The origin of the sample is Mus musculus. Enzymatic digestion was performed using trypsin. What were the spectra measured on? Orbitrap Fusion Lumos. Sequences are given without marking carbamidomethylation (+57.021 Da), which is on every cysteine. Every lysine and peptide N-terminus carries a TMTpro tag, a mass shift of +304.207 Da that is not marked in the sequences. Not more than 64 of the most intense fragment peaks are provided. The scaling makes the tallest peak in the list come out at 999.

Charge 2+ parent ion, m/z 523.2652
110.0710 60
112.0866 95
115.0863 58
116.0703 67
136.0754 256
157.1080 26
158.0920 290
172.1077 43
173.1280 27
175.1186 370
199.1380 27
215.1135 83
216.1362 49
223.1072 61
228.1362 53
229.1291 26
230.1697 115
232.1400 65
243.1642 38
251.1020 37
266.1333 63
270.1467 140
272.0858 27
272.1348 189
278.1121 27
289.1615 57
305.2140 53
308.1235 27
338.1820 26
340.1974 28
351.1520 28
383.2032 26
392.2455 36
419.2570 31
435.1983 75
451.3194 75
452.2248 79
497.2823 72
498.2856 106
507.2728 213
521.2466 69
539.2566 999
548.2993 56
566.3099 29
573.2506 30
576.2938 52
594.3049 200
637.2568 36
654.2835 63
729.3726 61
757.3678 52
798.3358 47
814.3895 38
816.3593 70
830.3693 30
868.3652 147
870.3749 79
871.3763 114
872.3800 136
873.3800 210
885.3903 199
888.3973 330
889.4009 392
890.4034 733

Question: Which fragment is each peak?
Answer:
y_1 +R: 175.1186
y_2 +G: 232.1400
y_3 +G: 289.1615
y_4 +Y: 452.2248
y_5 +S: 539.2566
y_6 +D: 654.2835
b_1 +S: 392.2455
b_2 +D: 507.2728
b_3 +S: 594.3049
b_4 +Y: 757.3678
b_5 +G: 814.3895
y_1-H2O: 157.1080
y_1-NH3: 158.0920
y_2-NH3: 215.1135
y_3-NH3: 272.1348
y_4-NH3: 435.1983
y_5-H2O: 521.2466
y_6-NH3: 637.2568
b_3-H2O: 576.2938
a_3: 566.3099
a_4: 729.3726
int SY-CO: 223.1072
int SY: 251.1020
int YGG: 278.1121
int SYG: 308.1235
imm(R-NH3): 112.0866
imm(Y): 136.0754
whole tag: 305.2140

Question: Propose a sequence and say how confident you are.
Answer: {"SDSYGGR": "confident"}

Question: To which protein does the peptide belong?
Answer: Cleavage and polyadenylation specificity factor subunit 1 (Cpsf1, Q9EPU4), residues 670 to 676.